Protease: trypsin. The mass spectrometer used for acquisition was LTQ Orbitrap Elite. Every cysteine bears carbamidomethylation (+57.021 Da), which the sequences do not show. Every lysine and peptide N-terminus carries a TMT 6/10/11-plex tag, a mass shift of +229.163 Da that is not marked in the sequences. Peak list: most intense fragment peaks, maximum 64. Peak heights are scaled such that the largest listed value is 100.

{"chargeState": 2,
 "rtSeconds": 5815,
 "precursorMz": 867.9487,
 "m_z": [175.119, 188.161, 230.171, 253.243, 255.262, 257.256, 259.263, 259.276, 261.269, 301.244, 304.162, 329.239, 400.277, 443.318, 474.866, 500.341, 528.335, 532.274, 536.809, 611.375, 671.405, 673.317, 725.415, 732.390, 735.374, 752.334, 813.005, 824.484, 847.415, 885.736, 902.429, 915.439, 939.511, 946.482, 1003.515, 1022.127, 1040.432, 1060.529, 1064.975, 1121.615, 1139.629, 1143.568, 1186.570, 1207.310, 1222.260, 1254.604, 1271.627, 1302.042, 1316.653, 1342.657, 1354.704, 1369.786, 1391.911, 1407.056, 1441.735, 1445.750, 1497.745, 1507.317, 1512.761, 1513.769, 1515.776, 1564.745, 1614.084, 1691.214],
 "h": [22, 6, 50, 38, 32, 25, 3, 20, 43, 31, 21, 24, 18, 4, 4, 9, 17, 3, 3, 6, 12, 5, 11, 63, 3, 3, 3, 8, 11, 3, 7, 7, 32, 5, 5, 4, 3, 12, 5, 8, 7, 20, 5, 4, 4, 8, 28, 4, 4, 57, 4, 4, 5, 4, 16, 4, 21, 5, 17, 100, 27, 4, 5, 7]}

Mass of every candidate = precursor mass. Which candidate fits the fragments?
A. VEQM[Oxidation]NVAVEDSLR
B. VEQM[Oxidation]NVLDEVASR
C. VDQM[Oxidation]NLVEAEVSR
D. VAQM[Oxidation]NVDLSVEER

(D)
Matching b and y ions: 4 for A, 4 for B, 3 for C and 11 for D.

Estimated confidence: confident
Marked peaks: 175.119 [y1 +R], 304.162 [y2 +E], 532.274 [y4 +VE], 732.390 [y6 +LS], 847.415 [y7 +D], 946.482 [y8 +V], 1060.529 [y9 +N], 329.239 [b1 +V], 400.277 [b2 +A], 528.335 [b3 +Q], 1003.515 [b7], 1143.568 [y10-CH4SO], 1271.627 [y11-CH4SO], 1342.657 [y12-CH4SO], 611.375 [b4-CH4SO], 725.415 [b5-CH4SO], 824.484 [b6-CH4SO], 939.511 [b7-CH4SO], 1139.629 [b9-CH4SO], 301.244 [a1], 500.341 [a3], 230.171 [whole tag]